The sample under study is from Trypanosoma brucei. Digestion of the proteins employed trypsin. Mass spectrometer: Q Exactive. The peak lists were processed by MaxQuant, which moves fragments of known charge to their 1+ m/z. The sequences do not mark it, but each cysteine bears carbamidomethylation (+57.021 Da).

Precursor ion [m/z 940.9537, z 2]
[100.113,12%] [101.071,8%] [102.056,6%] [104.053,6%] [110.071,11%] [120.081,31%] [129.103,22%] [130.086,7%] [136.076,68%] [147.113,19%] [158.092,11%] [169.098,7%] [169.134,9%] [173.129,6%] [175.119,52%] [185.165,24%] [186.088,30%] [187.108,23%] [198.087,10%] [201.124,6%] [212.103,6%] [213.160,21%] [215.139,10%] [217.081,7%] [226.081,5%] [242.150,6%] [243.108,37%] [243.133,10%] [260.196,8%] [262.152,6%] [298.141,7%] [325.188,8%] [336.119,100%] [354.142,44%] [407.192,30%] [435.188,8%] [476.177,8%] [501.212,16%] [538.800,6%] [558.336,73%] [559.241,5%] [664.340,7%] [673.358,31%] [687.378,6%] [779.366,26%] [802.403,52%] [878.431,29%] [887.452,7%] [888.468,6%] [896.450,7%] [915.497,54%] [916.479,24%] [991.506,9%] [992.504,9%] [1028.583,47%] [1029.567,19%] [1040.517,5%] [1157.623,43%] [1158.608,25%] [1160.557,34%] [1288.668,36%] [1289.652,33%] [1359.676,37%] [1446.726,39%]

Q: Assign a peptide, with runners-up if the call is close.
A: YGDVSAMELLEDGAAAIR
Match probability: 99%

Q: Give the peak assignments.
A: 102.056: imm. E, 104.053: imm. M, 136.076: imm. Y, 158.092: y1-NH3, 169.098: VS-H2O internal, 175.119: y1, 187.108: VS internal, 215.139: EL-CO internal, 243.133: EL internal, 336.119: b3, 407.192: a4, 435.188: b4, 558.336: y6, 673.358: y7, 802.403: y8, 915.497: y9, 1028.583: y10, 1157.623: y11, 1288.668: y12, 1359.676: y13, 1446.726: y14

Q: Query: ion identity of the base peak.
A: The identity of the m/z 336.119 peak is b3: the first 3 residues (YGD), charge 1+.

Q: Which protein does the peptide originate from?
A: RNA-binding protein, putative (Tb04.5D20.490, Q57UT5), residues 336 to 353.